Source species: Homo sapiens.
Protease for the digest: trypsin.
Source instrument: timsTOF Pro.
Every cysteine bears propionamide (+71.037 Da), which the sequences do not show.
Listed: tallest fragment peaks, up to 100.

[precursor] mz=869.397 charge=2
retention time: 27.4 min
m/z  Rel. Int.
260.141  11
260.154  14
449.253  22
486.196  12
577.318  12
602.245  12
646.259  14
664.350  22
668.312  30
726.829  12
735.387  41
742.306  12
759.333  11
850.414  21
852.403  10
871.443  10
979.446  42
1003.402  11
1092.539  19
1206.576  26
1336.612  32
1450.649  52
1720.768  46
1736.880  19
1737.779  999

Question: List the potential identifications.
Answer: CLDENLEDASQCKK
Reliability: 99%
Alternative assignments: none found

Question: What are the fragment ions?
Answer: y3 +CKK = 449.25, y4 +Q = 577.32, y5 +S = 664.35, y6 +A = 735.39, y7 +D = 850.41, y8 +E = 979.45, y9 +L = 1092.54, y10 +N = 1206.58, y11^2 +E = 668.31, y12 +D = 1450.65, b5 = 646.26, b6 +L = 759.33, b8 +ED = 1003.40, b6-NH3 = 742.31, a2 = 260.14, prec = 1737.78

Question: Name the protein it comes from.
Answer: Cytochrome c oxidase assembly factor 6 homolog (COA6, Q5JTJ3), residues 68 to 81.